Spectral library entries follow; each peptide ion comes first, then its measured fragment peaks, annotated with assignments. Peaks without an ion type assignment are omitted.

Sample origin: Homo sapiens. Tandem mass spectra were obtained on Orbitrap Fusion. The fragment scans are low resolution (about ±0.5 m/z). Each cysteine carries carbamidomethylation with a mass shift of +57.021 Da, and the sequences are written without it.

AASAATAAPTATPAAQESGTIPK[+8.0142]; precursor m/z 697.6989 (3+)
183.2 / 16% <y3++>
212.1 / 26% <b3-H2O>
230.1 / 16% <b3>
252.2 / 100% <y2>
283.2 / 24% <b4-H2O>
301.2 / 18% <b4>
455.2 / 22% <b6-H2O>
544.3 / 17% <b7>
597.3 / 24% <b8-H2O>
610.4 / 27% <y6>
615.3 / 19% <b8>
739.5 / 21% <y7>
867.5 / 29% <y8>
868.4 / 11% <y8 13C>
938.6 / 29% <y9>
1009.6 / 19% <y10>
1106.6 / 68% <y11>
1107.5 / 39% <y11 13C>
Estimated confidence: 0.99

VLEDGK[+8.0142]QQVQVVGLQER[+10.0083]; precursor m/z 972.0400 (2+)
185.1 / 79% <y1 or a2>
213.2 / 25% <b2>
442.2 / 39% <y3>
486.3 / 33% <a5>
503.3 / 100% <b9++>
514.3 / 29% <b5>
567.2 / 33% <b10++>
612.3 / 96% <y5>
613.3 / 25% <y5 13C>
711.4 / 60% <y6>
712.3 / 30% <y6 13C>
715.6 / 29% <y12++>
744.0 / 42% <y13++>
778.5 / 28% <b7>
810.6 / 45% <y7>
866.1 / 32% <y15++>
938.4 / 81% <y8>
939.5 / 53% <y8 13C>
1037.5 / 58% <y9>
1038.5 / 49% <y9 13C>
1165.6 / 75% <y10>
1166.6 / 59% <y10 13C>
1293.6 / 82% <y11>
1294.6 / 82% <y11 13C>
Estimated confidence: 0.99

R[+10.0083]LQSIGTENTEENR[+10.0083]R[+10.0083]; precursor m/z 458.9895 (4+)
167.2 / 8% <y1-H2O>
185.2 / 20% <y1>
204.7 / 7% <b3++>
233.2 / 7% <y3++>
252.2 / 8% <a2>
280.2 / 27% <b2>
380.3 / 9% <a3>
408.3 / 30% <b3>
409.3 / 5% <b3 13C>
447.3 / 9% <y3-H2O or y11+++>
465.4 / 8% <y3>
467.4 / 41% <a4>
469.9 / 33% <y7++>
477.3 / 32% <b4-H2O>
478.3 / 12% <b4-H2O 13C>
495.3 / 71% <b4>
496.3 / 15% <b4 13C>
525.5 / 15% <y8-H2O++>
534.4 / 22% <y8++>
580.4 / 10% <a5>
584.7 / 9% <y9++>
591.3 / 5% <b5-NH3>
604.5 / 40% <y10-H2O++>
608.5 / 6% <b5>
613.4 / 100% <y10++>
665.4 / 5% <b6>
669.9 / 7% <y11++>
713.5 / 4% <y12++>
806.4 / 8% <y6-H2O>
Estimated confidence: 0.99

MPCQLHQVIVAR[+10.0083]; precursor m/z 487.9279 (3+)
167.1 / 25% <y1-H2O>
185.1 / 92% <y1>
201.1 / 27% <a2>
229.1 / 22% <b2>
256.1 / 32% <y2>
355.2 / 43% <y3>
444.2 / 24% <y11+++>
468.3 / 70% <y4>
499.2 / 26% <b4-H2O>
567.4 / 84% <y5>
568.4 / 23% <y5 13C>
617.5 / 55% <y10++>
665.7 / 27% <y11++>
695.5 / 100% <y6>
696.4 / 38% <y6 13C>
832.5 / 74% <y7>
833.5 / 34% <y7 13C>
945.5 / 42% <y8>
946.5 / 22% <y8 13C>
1073.6 / 27% <y9>
Estimated confidence: 0.99

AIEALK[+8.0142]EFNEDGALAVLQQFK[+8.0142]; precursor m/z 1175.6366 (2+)
157.0 / 35% <a2>
185.1 / 63% <b2>
284.1 / 17% <y2-H2O>
302.1 / 21% <y2>
314.2 / 66% <b3>
385.2 / 100% <b4>
386.2 / 16% <b4 13C>
412.3 / 20% <y3-H2O>
413.2 / 34% <y3-NH3>
430.2 / 29% <y3>
470.3 / 22% <a5>
498.3 / 45% <b5>
540.3 / 25% <y4-H2O>
558.3 / 38% <y4>
654.5 / 30% <y5-NH3 or b12-H2O++>
671.4 / 63% <y5>
672.4 / 17% <y5 13C>
699.0 / 20% <b13++>
745.4 / 26% <b7-H2O>
763.5 / 38% <b7>
770.5 / 44% <y6>
840.5 / 15% <b16++>
841.5 / 36% <y7>
842.5 / 15% <y7 13C>
910.5 / 22% <b8>
954.7 / 18% <y8>
983.7 / 18% <y17++>
1025.6 / 18% <y9>
1082.7 / 37% <y10>
1083.7 / 45% <y19++>
1166.4 / 27% <prec-H2O++>
1197.7 / 26% <y11>
1198.7 / 15% <y11 13C>
1268.7 / 21% <b11>
1269.7 / 15% <b11 13C>
1326.7 / 24% <y12>
1396.6 / 15% <b13>
1440.7 / 37% <y13>
1441.8 / 24% <y13 13C>
1587.7 / 32% <y14>
1588.8 / 16% <y14 13C>
1716.8 / 42% <y15>
1717.8 / 32% <y15 13C>
Estimated confidence: 0.99

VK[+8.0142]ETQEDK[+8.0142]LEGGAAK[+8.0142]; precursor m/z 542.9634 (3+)
137.1 / 100% <y1-H2O>
155.1 / 16% <y1>
226.2 / 8% <y2>
236.2 / 7% <b2>
297.1 / 5% <y3>
354.2 / 3% <y4>
365.2 / 5% <b3>
411.3 / 15% <y5>
510.0 / 15% <y14+++>
517.3 / 3% <y10++>
522.2 / 3% <y6-H2O>
540.3 / 17% <y6>
581.5 / 3% <y11++>
594.4 / 2% <b5>
632.0 / 17% <y12++>
653.3 / 14% <y7>
654.3 / 5% <y7 13C>
687.5 / 19% <y13-H2O++>
696.5 / 26% <y13++>
723.3 / 3% <b6>
764.6 / 16% <y14++>
789.5 / 5% <y8>
790.4 / 2% <y8 13C>
838.4 / 2% <b7>
904.5 / 7% <y9>
905.5 / 3% <y9 13C>
1033.5 / 8% <y10>
1034.5 / 4% <y10 13C>
1161.5 / 3% <y11>
Estimated confidence: 0.99